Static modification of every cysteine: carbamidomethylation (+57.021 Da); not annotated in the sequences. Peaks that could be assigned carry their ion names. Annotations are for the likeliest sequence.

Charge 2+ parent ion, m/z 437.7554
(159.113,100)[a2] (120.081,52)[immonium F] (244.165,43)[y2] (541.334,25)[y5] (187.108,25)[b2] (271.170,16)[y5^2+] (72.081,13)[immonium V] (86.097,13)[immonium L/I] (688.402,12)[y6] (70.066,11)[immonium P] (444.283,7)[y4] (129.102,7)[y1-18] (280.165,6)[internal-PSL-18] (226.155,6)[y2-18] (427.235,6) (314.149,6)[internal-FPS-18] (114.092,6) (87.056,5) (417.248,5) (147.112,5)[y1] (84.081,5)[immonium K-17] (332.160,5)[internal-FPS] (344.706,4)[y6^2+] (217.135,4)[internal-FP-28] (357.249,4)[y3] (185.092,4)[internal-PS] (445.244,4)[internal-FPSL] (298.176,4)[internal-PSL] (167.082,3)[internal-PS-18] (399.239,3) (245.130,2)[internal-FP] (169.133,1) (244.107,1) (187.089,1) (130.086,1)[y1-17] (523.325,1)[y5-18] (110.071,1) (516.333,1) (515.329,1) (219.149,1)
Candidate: SVFPSLPK - 99%
PTMs: none
Molecular formula: C42H67N9O11
Error: +0.3 ppm
Matched intensity: 92%
Source protein: Actin-interacting protein 1 (DPMN_067176, A0A9D4BL51)

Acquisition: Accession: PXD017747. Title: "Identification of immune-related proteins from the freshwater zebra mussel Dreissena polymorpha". Species: Dreissena polymorpha. The digesting enzyme was trypsin. MS instrument: Q Exactive HF.